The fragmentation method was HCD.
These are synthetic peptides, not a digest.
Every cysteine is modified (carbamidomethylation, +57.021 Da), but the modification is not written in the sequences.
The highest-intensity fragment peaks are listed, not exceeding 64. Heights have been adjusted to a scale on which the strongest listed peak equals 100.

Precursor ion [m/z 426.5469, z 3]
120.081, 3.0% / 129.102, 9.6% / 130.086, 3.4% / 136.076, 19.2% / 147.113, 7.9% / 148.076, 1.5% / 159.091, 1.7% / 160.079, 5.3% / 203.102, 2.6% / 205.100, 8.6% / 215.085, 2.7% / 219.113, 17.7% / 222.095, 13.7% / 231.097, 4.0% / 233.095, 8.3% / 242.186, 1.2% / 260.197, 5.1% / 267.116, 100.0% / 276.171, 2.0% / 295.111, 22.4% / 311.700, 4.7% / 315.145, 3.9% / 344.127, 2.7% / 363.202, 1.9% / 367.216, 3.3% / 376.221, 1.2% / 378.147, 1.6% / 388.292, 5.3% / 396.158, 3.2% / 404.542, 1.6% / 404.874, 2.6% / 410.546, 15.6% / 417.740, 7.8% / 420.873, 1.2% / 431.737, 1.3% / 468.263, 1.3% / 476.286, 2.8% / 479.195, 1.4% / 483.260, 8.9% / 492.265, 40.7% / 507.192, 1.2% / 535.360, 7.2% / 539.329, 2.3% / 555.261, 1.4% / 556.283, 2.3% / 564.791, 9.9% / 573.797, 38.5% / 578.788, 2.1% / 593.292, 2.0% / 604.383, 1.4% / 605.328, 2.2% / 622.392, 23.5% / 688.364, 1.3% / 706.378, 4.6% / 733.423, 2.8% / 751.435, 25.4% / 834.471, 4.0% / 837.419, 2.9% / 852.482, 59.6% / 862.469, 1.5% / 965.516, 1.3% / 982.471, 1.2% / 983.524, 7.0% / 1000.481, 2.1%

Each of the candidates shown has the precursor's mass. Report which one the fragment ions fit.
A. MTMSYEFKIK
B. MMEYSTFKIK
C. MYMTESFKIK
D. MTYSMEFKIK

C, which is MYMTESFKIK.

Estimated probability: 99%
Explained peaks:
120.081: imm. F
129.102: y1-H2O
130.086: y1-NH3
136.076: imm. Y
147.113: y1
203.102: TE-CO internal
205.100: MT-CO internal
215.085: MT-H2O internal
231.097: TE internal
233.095: MT internal
242.186: y2-H2O
260.197: y2
267.116: a2
276.171: FK internal
295.111: b2
311.700: y5++
363.202: SFK internal
367.216: y6-H2O++
376.221: y6++
378.147: YMT-H2O internal
388.292: y3
396.158: YMT internal
417.740: y7-H2O++
420.873: parent-NH3+++
476.286: SFKI internal
483.260: y8-H2O++
492.265: y8++
535.360: y4
564.791: y9-H2O++
573.797: y9++
604.383: y5-H2O
622.392: y5
733.423: y6-H2O
751.435: y6
834.471: y7-H2O
852.482: y7
965.516: y8-H2O
983.524: y8